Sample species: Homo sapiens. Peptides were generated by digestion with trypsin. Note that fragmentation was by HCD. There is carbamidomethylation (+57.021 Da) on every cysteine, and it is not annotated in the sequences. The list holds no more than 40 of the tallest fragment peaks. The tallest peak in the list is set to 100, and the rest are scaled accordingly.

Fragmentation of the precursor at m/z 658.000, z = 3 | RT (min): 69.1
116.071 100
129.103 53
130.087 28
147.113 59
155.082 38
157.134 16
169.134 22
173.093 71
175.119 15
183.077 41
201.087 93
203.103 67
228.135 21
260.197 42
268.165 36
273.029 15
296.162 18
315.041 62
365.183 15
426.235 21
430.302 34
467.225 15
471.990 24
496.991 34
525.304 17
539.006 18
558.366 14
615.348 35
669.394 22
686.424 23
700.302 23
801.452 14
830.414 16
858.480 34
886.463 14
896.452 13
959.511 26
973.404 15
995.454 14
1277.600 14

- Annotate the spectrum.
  [(147.113, "y1"), (260.197, "y2"), (430.302, "y4"), (558.366, "y5"), (686.424, "y6"), (801.452, "y7"), (858.480, "y8"), (959.511, "y9"), (886.463, "y16++"), (201.087, "b2"), (129.103, "y1-H2O"), (130.087, "y1-NH3"), (669.394, "y6-NH3"), (183.077, "b2-H2O"), (296.162, "b3-H2O"), (467.225, "b5-H2O"), (995.454, "b9-H2O"), (173.093, "a2"), (228.135, "int(IN)")]

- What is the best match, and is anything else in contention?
  EAINGQREDTGDQQGLLK
Probability correct: 0.99

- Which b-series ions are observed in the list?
  b2.

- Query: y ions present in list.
  y1, y2, y4, y5, y6, y7, y8, y9 and y16.

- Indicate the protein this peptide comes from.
  Chromatin assembly factor 1 subunit A (CHAF1A, Q13111), residues 145 to 162.

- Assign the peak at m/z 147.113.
  m/z: 147.113 | Ion: y1 | Description: the last residue (K), charge 1+